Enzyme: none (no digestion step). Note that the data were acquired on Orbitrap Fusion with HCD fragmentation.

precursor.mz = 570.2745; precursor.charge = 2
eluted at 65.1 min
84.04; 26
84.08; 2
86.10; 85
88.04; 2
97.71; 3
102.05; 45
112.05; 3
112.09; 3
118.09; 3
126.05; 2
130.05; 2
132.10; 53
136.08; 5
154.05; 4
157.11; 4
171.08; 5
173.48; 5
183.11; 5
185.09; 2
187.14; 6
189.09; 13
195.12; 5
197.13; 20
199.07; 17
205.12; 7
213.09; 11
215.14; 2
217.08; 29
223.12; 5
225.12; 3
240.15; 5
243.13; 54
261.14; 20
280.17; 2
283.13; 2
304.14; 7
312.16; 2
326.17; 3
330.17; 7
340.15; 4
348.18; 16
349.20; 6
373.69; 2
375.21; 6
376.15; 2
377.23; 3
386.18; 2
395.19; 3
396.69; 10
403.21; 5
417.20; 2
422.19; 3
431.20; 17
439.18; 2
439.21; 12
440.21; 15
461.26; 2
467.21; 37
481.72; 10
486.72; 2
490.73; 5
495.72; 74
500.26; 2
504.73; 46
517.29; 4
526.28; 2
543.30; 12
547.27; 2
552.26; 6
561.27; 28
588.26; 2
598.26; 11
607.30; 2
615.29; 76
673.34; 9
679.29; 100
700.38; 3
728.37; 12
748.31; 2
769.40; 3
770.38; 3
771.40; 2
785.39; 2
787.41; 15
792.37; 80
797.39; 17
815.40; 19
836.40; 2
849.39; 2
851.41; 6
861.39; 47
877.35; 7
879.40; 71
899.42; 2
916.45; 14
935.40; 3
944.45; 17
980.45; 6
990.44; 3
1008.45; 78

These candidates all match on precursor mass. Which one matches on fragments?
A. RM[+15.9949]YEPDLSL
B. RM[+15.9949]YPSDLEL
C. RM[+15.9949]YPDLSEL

C fits best.

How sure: near certain
Fragment matches: {"84.04": "imm E-H2O", "86.10": "imm L/I", "88.04": "imm D", "102.05": "imm E", "112.09": "imm R-NH3", "132.10": "y_1", "136.08": "imm Y", "185.09": "int. PD-CO", "189.09": "int. SE-CO", "199.07": "int. SE-H2O", "213.09": "int. PD", "217.08": "int. SE", "240.15": "b_2-CH4SO", "243.13": "y_2-H2O", "261.14": "y_2", "304.14": "b_2", "326.17": "int. PDL", "330.17": "y_3-H2O", "340.15": "b_5²⁺", "348.18": "y_3", "376.15": "int. YPD", "396.69": "b_6²⁺", "403.21": "b_3-CH4SO", "431.20": "b_7-H2O²⁺", "439.21": "a_3", "440.21": "b_7²⁺", "461.26": "y_4", "467.21": "b_3", "495.72": "b_8-H2O²⁺", "500.26": "b_4-CH4SO", "504.73": "b_8²⁺", "561.27": "prec-H2O²⁺", "615.29": "b_5-CH4SO", "673.34": "y_6", "679.29": "b_5", "728.37": "b_6-CH4SO", "792.37": "b_6", "815.40": "b_7-CH4SO", "836.40": "y_7", "851.41": "a_7", "861.39": "b_7-H2O", "879.40": "b_7", "944.45": "b_8-CH4SO", "980.45": "a_8", "990.44": "b_8-H2O", "1008.45": "b_8"}